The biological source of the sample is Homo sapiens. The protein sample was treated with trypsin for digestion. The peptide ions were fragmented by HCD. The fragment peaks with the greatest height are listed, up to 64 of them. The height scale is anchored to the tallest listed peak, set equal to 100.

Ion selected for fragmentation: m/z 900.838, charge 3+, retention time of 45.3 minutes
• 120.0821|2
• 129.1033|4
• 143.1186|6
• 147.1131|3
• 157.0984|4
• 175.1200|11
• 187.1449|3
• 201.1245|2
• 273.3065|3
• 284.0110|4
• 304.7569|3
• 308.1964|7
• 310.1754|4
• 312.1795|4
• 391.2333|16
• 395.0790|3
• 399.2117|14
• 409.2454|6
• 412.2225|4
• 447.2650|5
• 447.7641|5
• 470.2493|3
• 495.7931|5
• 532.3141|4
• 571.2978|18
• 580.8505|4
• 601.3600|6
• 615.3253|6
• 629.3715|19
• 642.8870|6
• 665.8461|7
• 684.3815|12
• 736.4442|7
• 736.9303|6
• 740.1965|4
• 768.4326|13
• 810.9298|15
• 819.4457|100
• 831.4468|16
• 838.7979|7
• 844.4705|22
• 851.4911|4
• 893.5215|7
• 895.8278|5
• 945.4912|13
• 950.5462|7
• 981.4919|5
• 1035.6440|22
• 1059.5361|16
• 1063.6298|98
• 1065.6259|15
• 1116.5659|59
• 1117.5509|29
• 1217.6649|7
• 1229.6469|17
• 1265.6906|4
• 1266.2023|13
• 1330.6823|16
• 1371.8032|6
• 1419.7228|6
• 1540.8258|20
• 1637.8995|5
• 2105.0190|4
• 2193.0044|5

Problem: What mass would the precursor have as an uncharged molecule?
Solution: 2699.492 Da, which is the difference m/z − 1.00728 multiplied by 3.

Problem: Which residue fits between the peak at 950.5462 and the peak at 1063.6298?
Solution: The gap comes to 113.0836. The residue that fits is leucine or isoleucine (L/I), residue mass 113.0841.

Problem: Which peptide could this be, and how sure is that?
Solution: GLPPIRTQSLPPITLGNNFLTASHR (high, 99%)

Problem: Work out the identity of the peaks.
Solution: 120.08 (imm. F), 143.12 (a2), 175.12 (y1), 201.12 (int(SL)), 308.20 (int(LPP)), 312.18 (y2), 399.21 (y3), 409.25 (int(PPIT)), 470.25 (y4), 532.31 (b10²⁺), 571.30 (y5), 580.85 (b11²⁺), 615.33 (y11²⁺), 629.37 (b12²⁺), 665.85 (y12²⁺), 684.38 (y6), 736.44 (b14²⁺), 810.93 (y15-NH3²⁺), 819.45 (y15²⁺), 831.45 (y7), 945.49 (y8), 950.55 (b9), 1059.54 (y9), 1063.63 (b10), 1065.63 (b20²⁺), 1116.57 (y10), 1229.65 (y11), 1265.69 (y23²⁺), 1266.20 (y23²⁺ 13C), 1330.68 (y12), 1540.83 (y14), 1637.90 (y15)

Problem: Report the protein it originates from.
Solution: Ankyrin repeat domain-containing protein 55 (ANKRD55, Q3KP44), residues 428 to 452.

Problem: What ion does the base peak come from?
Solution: The m/z 819.4457 peak is y15²⁺, meaning the last 15 residues (PPITLGNNFLTASHR), charge 2+.

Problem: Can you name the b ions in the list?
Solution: b9, b10, b11, b12, b14 and b20.

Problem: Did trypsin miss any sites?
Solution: 1: after R6.